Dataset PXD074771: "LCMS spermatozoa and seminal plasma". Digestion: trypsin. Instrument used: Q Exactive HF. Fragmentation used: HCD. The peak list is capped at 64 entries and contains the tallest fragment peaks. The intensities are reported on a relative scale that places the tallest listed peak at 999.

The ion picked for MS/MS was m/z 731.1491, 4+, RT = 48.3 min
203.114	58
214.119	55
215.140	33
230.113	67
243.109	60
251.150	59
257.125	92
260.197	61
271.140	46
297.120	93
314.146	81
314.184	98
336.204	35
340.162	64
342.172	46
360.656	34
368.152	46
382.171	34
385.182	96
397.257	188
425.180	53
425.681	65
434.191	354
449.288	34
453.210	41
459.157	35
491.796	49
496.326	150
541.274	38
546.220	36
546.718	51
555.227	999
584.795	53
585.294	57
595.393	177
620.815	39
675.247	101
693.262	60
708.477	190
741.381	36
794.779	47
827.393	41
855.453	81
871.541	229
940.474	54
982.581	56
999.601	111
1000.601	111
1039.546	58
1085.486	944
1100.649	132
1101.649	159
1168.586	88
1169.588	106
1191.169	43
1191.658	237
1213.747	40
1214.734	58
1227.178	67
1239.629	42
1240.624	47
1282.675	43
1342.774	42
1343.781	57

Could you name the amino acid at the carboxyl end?
K (lysine).

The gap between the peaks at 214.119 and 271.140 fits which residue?
A residue mass of 57.021, that of glycine (G), matches the observed gap of 57.021.

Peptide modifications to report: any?
No, nothing to report.

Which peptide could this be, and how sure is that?
GVGGAQAPDIDRTELVELTQYLVVHLK - near certain, 99%

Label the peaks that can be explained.
* 260.197 = y2
* 397.257 = y3
* 496.326 = y4
* 595.393 = y5
* 708.477 = y6
* 871.541 = y7
* 999.601 = y8
* 1100.649 = y9
* 1342.774 = y11
* 1191.169 = y20(2+)
* 214.119 = b3
* 271.140 = b4
* 541.274 = b7
* 982.581 = y8-17
* 453.210 = b6-17
* 257.125 = internal-GAQ
* 314.146 = internal-GGAQ
* 336.204 = internal-VVH
* 449.288 = internal-LVVH
* 1000.601 = y8+i
* 1101.649 = y9+i
* 1343.781 = y11+i

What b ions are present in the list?
b3, b4 and b7.

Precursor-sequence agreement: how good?
The calculated m/z comes out at 731.1487, for an error of +0.5 ppm.

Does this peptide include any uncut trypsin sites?
1: after R12.